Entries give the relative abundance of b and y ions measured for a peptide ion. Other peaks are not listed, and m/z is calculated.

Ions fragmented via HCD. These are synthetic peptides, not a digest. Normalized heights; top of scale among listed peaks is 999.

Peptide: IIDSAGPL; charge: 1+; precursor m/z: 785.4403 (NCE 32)
227.175 250 b2
229.155 999 y2
286.176 420 y3
342.202 200 b3
357.213 70 y4
429.234 90 b4
500.271 50 b5
557.293 60 b6

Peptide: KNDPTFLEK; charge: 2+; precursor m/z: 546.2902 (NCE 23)
147.113 222 y1
243.145 111 b2
276.155 151 y2
358.172 696 b3
367.708 10 y6 2+
389.239 71 y3
408.716 20 b7 2+
473.237 20 b8 2+
482.243 20 y8 2+
536.308 50 y4
556.273 30 b5
637.356 20 y5
703.341 101 b6
734.408 928 y6
816.425 141 b7
849.435 303 y7
945.468 262 b8
963.478 999 y8

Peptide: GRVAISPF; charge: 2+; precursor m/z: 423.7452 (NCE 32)
166.086 40 y1
214.130 60 b2
263.139 999 y2
313.198 30 b3
341.206 40 b7 2+
350.171 90 y3
384.235 200 b4
497.319 270 b5
584.352 879 b6

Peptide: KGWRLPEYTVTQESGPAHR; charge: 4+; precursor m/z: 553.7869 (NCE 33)
156.593 27 y2 2+
175.119 835 y1
186.124 41 b2
240.638 575 y4 2+
269.148 274 y5 2+
312.178 219 y2
312.664 260 y6 2+
377.186 14 y7 2+
383.215 246 y3
434.245 137 b7 2+
441.215 27 y8 2+
444.575 55 b11 3+
480.268 671 y4
491.739 68 y9 2+
515.777 205 b8 2+
528.304 55 b4
537.289 821 y5
541.273 55 y10 2+
559.286 41 b14 3+
566.301 739 b9 2+
578.293 41 b15 3+
615.835 588 b10 2+
624.321 999 y6
634.323 41 b17 3+
641.388 55 b5
666.359 315 b11 2+
673.328 41 y12 2+
676.341 41 y17 3+
695.348 68 y18 3+
730.388 178 b12 2+
753.364 370 y7
794.910 41 b13 2+
867.484 41 b7
881.422 68 y8
982.470 68 y9
1030.547 27 b8
1131.595 41 b9
1230.663 27 b10

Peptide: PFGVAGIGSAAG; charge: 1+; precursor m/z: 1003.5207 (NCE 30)
147.076 30 y2
245.128 280 b2
302.150 769 b3
305.146 30 y4
362.167 80 y5
401.218 799 b4
472.255 569 b5
475.251 90 y6
529.277 999 b6
532.273 150 y7
603.310 190 y8
642.361 509 b7
699.382 120 b8
759.400 40 y10
786.414 130 b9
857.452 170 b10
928.489 110 b11

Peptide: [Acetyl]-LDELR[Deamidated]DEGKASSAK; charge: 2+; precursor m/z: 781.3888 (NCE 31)
147.113 200 y1
218.150 110 y2
271.129 480 b2
305.182 90 y3
392.214 170 y4
400.171 999 b3
446.722 40 y9 2+
463.251 210 y5
513.255 280 b4
525.265 90 y10 2+
581.807 90 y11 2+
591.346 30 y6
646.328 40 y12 2+
648.367 280 y7
703.842 40 y13 2+
777.410 260 y8
892.437 979 y9
1049.522 190 y10
1162.606 50 y11
1415.665 30 b13

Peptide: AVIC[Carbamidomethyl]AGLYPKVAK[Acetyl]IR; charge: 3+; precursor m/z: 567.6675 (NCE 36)
171.113 200 b2
175.119 50 y1
284.197 30 b3
378.758 30 y6 2+
427.285 220 y7 2+
458.309 40 y3
508.816 100 y8 2+
515.265 10 b5
529.346 140 y4
565.358 10 y9 2+
593.869 100 y10 2+
628.414 180 y5
629.388 190 y11 2+
709.403 280 y12 2+
756.509 100 y6
765.945 90 y13 2+
853.562 999 y7
1016.625 290 y8
1129.709 30 y9
1186.731 110 y10
1257.768 90 y11

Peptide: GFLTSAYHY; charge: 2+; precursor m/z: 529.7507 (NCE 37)
182.081 180 y1
205.097 370 b2
318.181 60 b3
319.140 999 y2
419.229 20 b4
482.203 130 y3
553.241 60 y4
640.273 140 y5
741.320 170 y6
854.404 50 y7

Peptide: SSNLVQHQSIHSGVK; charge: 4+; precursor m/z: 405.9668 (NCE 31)
147.113 382 y1
175.071 404 b2
246.181 56 y2
264.150 168 y5 2+
289.114 90 b3
303.203 168 y3
320.692 11 y6 2+
331.514 67 y9 3+
364.208 67 y7 2+
374.200 67 y10 3+
390.235 573 y4
402.198 45 b4
407.223 146 y11 3+
428.238 56 y8 2+
444.918 112 y12 3+
482.932 22 y13 3+
496.767 999 y9 2+
527.294 460 y5
560.797 191 y10 2+
610.331 550 y11 2+
616.313 67 b11 2+
640.378 123 y6
666.873 247 y12 2+
723.894 34 y13 2+
727.410 449 y7
855.468 393 y8
992.527 247 y9

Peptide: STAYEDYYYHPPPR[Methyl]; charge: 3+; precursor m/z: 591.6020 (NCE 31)
189.087 150 b2
189.135 30 y1
240.650 30 y4 2+
260.124 50 b3
286.187 30 y2
309.180 70 y5 2+
383.240 100 y3
390.711 20 y6 2+
472.243 50 y7 2+
480.293 999 y4
553.775 110 y8 2+
611.288 150 y9 2+
617.352 250 y5
675.809 220 y10 2+
757.341 260 y11 2+
780.415 150 y6
792.859 190 y12 2+
943.478 80 y7
1221.569 40 y9
1350.611 20 y10

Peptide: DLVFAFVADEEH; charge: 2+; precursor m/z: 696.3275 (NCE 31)
156.077 390 y1
229.118 999 b2
285.119 110 y2
328.187 480 b3
414.162 120 y3
475.255 90 b4
529.189 190 y4
546.292 100 b5
600.226 420 y5
693.361 40 b6
699.294 300 y6
846.363 519 y7
917.400 490 y8
1064.468 529 y9
1163.537 70 y10

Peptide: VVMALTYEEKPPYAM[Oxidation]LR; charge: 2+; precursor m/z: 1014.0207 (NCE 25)
863.444 999 y7
907.459 100 b8
914.952 200 y15 2+
991.539 100 y8
1036.502 100 b9
1120.582 100 y9
1249.625 100 y10
1513.736 200 y12

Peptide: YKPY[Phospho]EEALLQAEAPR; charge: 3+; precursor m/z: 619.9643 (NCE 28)
175.119 30 y1
272.172 110 y2
292.166 60 b2
336.177 60 y6 2+
343.209 240 y3
392.719 70 y7 2+
445.670 40 b6 2+
449.261 10 y8 2+
472.251 390 y4
481.189 230 b7 2+
537.731 130 b8 2+
543.289 889 y5
594.273 50 b9 2+
658.302 30 b10 2+
671.347 999 y6
693.821 30 b11 2+
761.291 20 b5
783.864 60 y13 2+
784.431 350 y7
890.333 90 b6
897.515 50 y8
961.370 579 b7
1074.454 759 b8
1187.538 190 b9

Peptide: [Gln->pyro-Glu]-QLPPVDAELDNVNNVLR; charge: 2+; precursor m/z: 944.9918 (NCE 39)
175.119 589 y1
225.123 90 b2
288.203 310 y2
322.176 649 b3
387.271 140 y3
419.229 70 b4
501.314 190 y4
518.297 90 b5
615.357 360 y5
633.324 100 b6
704.361 50 b7
714.426 170 y6
784.407 50 y14 2+
828.469 999 y7
832.934 290 y15 2+
943.496 579 y8
1056.580 639 y9
1185.622 410 y10
1256.659 589 y11
1371.686 629 y12
1470.755 140 y13
1567.807 270 y14